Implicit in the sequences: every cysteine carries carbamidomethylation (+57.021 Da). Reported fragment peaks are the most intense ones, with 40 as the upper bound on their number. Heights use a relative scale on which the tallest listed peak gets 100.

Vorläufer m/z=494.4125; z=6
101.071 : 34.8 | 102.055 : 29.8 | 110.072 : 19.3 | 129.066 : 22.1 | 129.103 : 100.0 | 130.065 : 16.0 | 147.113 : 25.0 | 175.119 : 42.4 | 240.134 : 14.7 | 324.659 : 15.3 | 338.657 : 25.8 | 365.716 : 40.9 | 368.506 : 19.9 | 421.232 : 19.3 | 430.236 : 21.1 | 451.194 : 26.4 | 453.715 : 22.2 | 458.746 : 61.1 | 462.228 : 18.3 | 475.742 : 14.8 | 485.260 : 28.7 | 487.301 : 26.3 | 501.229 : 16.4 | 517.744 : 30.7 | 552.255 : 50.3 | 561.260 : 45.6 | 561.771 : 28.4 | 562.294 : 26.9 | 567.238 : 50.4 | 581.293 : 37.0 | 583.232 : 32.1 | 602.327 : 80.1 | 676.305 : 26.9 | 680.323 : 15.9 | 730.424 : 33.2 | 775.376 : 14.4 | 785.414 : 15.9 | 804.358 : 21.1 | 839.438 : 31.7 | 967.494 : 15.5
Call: KDGHQPGWQSVPTHDPQVQDAANHAIK
Certainty: strong
Matched intensity: 39%; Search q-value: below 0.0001; Neutral mass: 2960.431 Da
Matched peaks:
101.071 : 34.8 = Q immonium | 102.055 : 29.8 = unassigned | 110.072 : 19.3 = H immonium | 129.066 : 22.1 = unassigned | 129.103 : 100.0 = y1-H2O+ | 130.065 : 16.0 = unassigned | 147.113 : 25.0 = y1+ | 175.119 : 42.4 = unassigned | 240.134 : 14.7 = unassigned | 324.659 : 15.3 = unassigned | 338.657 : 25.8 = unassigned | 365.716 : 40.9 = unassigned | 368.506 : 19.9 = unassigned | 421.232 : 19.3 = unassigned | 430.236 : 21.1 = unassigned | 451.194 : 26.4 = PTHD internal | 453.715 : 22.2 = b8++ | 458.746 : 61.1 = unassigned | 462.228 : 18.3 = unassigned | 475.742 : 14.8 = y9-NH3++ | 485.260 : 28.7 = unassigned | 487.301 : 26.3 = unassigned | 501.229 : 16.4 = unassigned | 517.744 : 30.7 = b9++ | 552.255 : 50.3 = b10-H2O++ | 561.260 : 45.6 = b10++ | 561.771 : 28.4 = unassigned | 562.294 : 26.9 = unassigned | 567.238 : 50.4 = unassigned | 581.293 : 37.0 = y16+++ | 583.232 : 32.1 = unassigned | 602.327 : 80.1 = unassigned | 676.305 : 26.9 = PTHDPQ internal | 680.323 : 15.9 = unassigned | 730.424 : 33.2 = unassigned | 775.376 : 14.4 = unassigned | 785.414 : 15.9 = unassigned | 804.358 : 21.1 = unassigned | 839.438 : 31.7 = y8+ | 967.494 : 15.5 = y9+

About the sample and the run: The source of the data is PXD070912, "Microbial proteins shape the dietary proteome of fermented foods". Sample details: material: tempeh; extract: SDS lysate, S-Trap tryptic peptides. The peptides come from proteins digested with trypsin. Note that the data were acquired on Orbitrap Exploris 480 with HCD fragmentation.